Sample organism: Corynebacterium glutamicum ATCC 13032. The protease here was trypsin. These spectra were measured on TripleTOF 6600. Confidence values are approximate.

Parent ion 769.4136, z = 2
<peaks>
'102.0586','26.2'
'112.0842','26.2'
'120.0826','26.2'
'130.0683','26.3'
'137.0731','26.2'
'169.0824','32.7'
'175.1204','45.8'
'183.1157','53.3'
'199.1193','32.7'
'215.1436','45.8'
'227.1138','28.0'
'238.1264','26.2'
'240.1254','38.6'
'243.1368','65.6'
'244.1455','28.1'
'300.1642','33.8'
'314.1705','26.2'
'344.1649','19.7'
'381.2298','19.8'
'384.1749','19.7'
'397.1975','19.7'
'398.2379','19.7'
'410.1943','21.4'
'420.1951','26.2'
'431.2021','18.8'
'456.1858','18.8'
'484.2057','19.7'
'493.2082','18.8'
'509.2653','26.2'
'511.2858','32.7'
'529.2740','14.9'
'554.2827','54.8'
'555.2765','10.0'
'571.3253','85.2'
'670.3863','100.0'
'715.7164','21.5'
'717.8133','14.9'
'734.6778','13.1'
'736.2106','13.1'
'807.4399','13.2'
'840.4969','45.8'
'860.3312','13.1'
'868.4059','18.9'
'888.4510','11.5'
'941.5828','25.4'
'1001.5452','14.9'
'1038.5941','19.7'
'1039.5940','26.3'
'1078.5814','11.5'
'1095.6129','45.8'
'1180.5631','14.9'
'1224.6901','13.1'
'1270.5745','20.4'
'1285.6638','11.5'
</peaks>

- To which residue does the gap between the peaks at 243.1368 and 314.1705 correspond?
  Delta = 71.0337; match: alanine (A) (residue mass 71.0371).

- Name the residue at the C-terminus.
  Residue: arginine (R).

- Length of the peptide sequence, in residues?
  It has 15 residues.

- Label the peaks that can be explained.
  175.12: y1 +R, 571.33: y5, 670.39: y6 +V, 840.50: y8 +AV, 1038.59: y10 +PT, 1095.61: y11 +G, 243.14: b2 +LE, 314.17: b3 +A, 554.28: y5-17, 511.29: y10-17^2+, 1078.58: y11-17

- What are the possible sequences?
  LEAEGPTAVVPIADR [99%]

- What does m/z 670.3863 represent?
  That's y6 at m/z 670.3863, in other words the last 6 residues (VPIADR), charge 1+.

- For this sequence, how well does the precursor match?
  Error -1.4 ppm vs. calculated m/z 769.4147.